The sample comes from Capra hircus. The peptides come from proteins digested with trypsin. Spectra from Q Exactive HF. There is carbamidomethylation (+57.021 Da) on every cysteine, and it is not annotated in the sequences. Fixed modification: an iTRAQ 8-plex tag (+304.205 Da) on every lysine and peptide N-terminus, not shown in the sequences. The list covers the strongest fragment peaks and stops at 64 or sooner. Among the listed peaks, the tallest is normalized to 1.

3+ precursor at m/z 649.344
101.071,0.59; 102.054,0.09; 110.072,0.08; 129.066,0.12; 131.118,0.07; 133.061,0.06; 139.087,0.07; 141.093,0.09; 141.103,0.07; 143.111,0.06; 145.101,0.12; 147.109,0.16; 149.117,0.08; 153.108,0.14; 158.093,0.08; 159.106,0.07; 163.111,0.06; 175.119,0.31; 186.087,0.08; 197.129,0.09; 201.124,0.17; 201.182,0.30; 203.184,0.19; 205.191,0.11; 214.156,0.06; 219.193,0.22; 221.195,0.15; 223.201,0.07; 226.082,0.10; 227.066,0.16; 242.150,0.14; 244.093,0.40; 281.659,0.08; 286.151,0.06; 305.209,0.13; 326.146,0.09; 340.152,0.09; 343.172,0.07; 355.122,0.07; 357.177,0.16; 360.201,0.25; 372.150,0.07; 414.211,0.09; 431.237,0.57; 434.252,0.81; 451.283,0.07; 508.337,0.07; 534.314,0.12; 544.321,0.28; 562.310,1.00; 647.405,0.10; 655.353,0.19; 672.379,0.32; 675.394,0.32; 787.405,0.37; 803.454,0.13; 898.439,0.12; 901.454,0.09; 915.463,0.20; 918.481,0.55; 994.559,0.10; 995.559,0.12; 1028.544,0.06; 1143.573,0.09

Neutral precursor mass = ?
It is 1945.010 Da, since (m/z − 1.00728) × 3 gives that value.

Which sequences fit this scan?
EQLQDLQDQIAGQR
Probability: 99%
Other possibilities: none in contention

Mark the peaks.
{"y1": 175.119, "y3": 360.201, "y4": 431.237, "y5": 544.321, "y6": 672.379, "y7": 787.405, "y8": 915.463, "y9": 1028.544, "y10": 1143.573, "b1": 434.252, "b2": 562.310, "b3": 675.394, "b4": 803.454, "b5": 918.481, "y1-NH3": 158.093, "y2-NH3": 286.151, "y3-NH3": 343.172, "y4-NH3": 414.211, "y6-NH3": 655.353, "y8-NH3": 898.439, "b5-NH3": 901.454, "a2": 534.314, "a3": 647.405, "internal-AG": 129.066, "internal-GQ": 186.087, "internal-QL-CO": 214.156, "internal-QL": 242.150, "internal-QD": 244.093, "internal-LQD": 357.177, "internal-QDQ": 372.150, "immonium Q": 101.071, "immonium E": 102.054}